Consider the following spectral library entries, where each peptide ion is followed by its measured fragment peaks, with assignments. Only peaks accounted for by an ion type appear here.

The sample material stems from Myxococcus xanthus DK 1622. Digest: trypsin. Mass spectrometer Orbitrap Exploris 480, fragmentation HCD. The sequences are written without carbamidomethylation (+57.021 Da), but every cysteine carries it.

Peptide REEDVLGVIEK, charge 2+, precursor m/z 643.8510
* m/z: 258.145 Int.: 42 = y2-H2O
* m/z: 276.156 Int.: 44 = y2
* m/z: 286.153 Int.: 5 = b2
* m/z: 371.691 Int.: 5 = b6^2+
* m/z: 389.240 Int.: 32 = y3
* m/z: 391.194 Int.: 8 = b7-H2O^2+
* m/z: 400.201 Int.: 14 = b7^2+
* m/z: 449.735 Int.: 12 = b8^2+
* m/z: 488.310 Int.: 3 = y4
* m/z: 545.330 Int.: 9 = y5
* m/z: 629.288 Int.: 11 = b5
* m/z: 634.844 Int.: 10 = prec-H2O^2+
* m/z: 635.343 Int.: 21 = prec-NH3^2+
* m/z: 658.416 Int.: 4 = y6
* m/z: 714.378 Int.: 4 = a6
* m/z: 742.373 Int.: 16 = b6
* m/z: 757.487 Int.: 10 = y7
* m/z: 782.375 Int.: 3 = b7-NH3
* m/z: 799.395 Int.: 57 = b7
* m/z: 870.469 Int.: 22 = a8
* m/z: 881.434 Int.: 4 = b8-NH3
* m/z: 898.465 Int.: 100 = b8
* m/z: 983.554 Int.: 19 = a9
* m/z: 1011.548 Int.: 56 = b9
* m/z: 1112.592 Int.: 8 = y10-H2O
* m/z: 1140.592 Int.: 45 = b10
Probability correct: 99%

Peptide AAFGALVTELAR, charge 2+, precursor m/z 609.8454
* m/z: 276.134 Int.: 36 = int AFG
* m/z: 319.178 Int.: 7 = a4
* m/z: 347.172 Int.: 16 = b4
* m/z: 359.242 Int.: 7 = y3
* m/z: 389.219 Int.: 9 = int FGAL
* m/z: 418.212 Int.: 17 = b5
* m/z: 488.280 Int.: 15 = y4
* m/z: 531.293 Int.: 9 = b6
* m/z: 589.330 Int.: 78 = y5
* m/z: 688.400 Int.: 93 = y6
* m/z: 801.483 Int.: 82 = y7
* m/z: 872.523 Int.: 34 = y8
* m/z: 929.541 Int.: 100 = y9
* m/z: 1076.613 Int.: 24 = y10
Probability correct: 99%